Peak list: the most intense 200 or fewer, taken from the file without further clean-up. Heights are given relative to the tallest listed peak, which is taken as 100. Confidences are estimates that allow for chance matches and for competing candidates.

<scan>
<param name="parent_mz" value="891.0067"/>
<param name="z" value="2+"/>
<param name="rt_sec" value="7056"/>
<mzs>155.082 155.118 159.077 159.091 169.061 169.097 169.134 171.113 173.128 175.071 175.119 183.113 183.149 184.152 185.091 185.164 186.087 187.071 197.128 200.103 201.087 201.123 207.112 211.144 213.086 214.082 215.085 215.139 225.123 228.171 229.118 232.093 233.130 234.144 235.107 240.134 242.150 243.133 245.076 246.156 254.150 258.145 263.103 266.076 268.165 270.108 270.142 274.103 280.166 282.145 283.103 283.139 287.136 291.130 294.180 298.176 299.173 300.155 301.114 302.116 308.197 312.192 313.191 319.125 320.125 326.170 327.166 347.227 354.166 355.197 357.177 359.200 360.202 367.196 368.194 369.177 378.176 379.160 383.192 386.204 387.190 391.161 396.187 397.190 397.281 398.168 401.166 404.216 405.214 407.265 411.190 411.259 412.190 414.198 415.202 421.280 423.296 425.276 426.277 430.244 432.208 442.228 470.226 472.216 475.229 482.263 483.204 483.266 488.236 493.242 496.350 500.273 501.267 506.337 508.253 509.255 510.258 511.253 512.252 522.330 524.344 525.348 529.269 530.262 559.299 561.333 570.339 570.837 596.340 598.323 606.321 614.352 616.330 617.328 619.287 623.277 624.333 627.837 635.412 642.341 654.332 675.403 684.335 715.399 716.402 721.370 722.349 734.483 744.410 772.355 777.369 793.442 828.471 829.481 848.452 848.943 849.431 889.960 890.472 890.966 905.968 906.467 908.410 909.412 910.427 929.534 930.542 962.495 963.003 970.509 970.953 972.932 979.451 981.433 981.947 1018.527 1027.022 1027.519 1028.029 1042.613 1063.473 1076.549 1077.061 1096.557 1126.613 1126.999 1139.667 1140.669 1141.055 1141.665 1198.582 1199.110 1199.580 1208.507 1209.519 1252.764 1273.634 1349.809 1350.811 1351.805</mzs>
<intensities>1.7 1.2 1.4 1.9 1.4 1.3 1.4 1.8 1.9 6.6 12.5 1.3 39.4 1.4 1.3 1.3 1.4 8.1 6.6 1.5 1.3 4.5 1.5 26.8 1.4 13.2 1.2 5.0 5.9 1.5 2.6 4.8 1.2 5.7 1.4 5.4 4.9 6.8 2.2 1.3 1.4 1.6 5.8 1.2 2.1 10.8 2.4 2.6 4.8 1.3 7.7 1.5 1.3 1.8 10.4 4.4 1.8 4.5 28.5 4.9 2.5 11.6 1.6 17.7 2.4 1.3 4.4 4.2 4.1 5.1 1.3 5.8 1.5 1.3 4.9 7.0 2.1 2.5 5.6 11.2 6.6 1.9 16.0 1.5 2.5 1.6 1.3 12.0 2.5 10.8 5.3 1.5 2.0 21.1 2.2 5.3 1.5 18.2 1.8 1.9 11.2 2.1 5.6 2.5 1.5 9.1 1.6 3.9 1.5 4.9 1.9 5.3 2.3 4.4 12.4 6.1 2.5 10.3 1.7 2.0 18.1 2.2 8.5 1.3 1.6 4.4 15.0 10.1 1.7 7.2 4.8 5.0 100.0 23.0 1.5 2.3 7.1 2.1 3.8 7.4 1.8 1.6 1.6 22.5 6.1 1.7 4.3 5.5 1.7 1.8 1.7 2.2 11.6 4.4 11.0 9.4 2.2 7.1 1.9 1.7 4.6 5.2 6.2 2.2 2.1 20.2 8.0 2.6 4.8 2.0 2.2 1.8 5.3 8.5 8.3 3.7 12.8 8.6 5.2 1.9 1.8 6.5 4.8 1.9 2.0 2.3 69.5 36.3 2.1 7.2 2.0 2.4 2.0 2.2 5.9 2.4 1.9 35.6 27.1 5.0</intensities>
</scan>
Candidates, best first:
1. SSGSLPIPITIVPGDLSK, probability 0.99
Calculated monoisotopic mass: 1779.9982 Da
Precursor mass error: +0.4 ppm
Explained intensity: 65%
Bond coverage: 13 of 17
Species: Ruegeria pomeroyi
Order taken from the database: P13-D15, S17-K18
Ion assignments:
155.082 → int. PG
169.134 → int. VP-CO
173.128 → int. SL-CO
175.071 → b2+
183.113 → int. SL-H2O
183.149 → int. LP-CO
184.152 → int. LP-CO isotope
197.128 → int. VP
201.123 → int. SL
211.144 → int. LP
214.082 → b3-H2O+
215.085 → b3-H2O+ isotope
215.139 → int. IT
229.118 → int. DL
232.093 → b3+
234.144 → y2+
240.134 → int. GSL-H2O
254.150 → int. VPG
258.145 → int. GSL
270.108 → int. PGD
280.166 → int. SLP-H2O
291.130 → a4+
294.180 → int. PIT-H2O
298.176 → int. SLP
301.114 → b4-H2O+
302.116 → b4-H2O+ isotope
308.197 → int. PIP
312.192 → int. PIT
319.125 → b4+
320.125 → b4+ isotope
347.227 → y3+
355.197 → int. GSLP
369.177 → int. VPGD
383.192 → int. PGDL
404.216 → a5+
411.259 → int. SLPI
414.198 → b5-H2O+
415.202 → b5-H2O+ isotope
421.280 → int. LPIP
425.276 → int. IPIT
426.277 → int. IPIT isotope
432.208 → b5+
470.226 → int. PGDLS
501.267 → y5-H2O+
511.253 → b6-H2O+
512.252 → b6-H2O+ isotope
522.330 → int. PIPIT
524.344 → int. PITIV
525.348 → int. PITIV isotope
529.269 → b6+
561.333 → y11-H2O++
570.339 → y11++
570.837 → y11++ isotope
598.323 → y6-H2O+
614.352 → a7+
616.330 → y6+
617.328 → y6+ isotope
624.333 → b7-H2O+
635.412 → int. PIPITI
642.341 → b7+
675.403 → y13++
715.399 → y7+
716.402 → y7+ isotope
828.471 → y8+
829.481 → y8+ isotope
929.534 → y9+
930.542 → y9+ isotope
1042.613 → y10+
1139.667 → y11+
1140.669 → y11+ isotope
1141.665 → y11+ 2nd isotope
1252.764 → y12+
1349.809 → y13+
1350.811 → y13+ isotope
1351.805 → y13+ 2nd isotope

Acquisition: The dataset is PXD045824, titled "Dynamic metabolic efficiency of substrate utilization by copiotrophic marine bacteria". The study's record names Alteromonas macleodii and Ruegeria pomeroyi DSS-3. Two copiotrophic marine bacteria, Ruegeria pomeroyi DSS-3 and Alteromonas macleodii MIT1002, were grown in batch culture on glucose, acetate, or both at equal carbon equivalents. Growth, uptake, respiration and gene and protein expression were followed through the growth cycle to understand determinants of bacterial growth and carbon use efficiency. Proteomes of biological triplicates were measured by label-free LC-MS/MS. Experimental condition: strain: DSS-3; material: cells; medium: acetate. The peptides result from digestion with trypsin. Spectra were acquired on Orbitrap Fusion.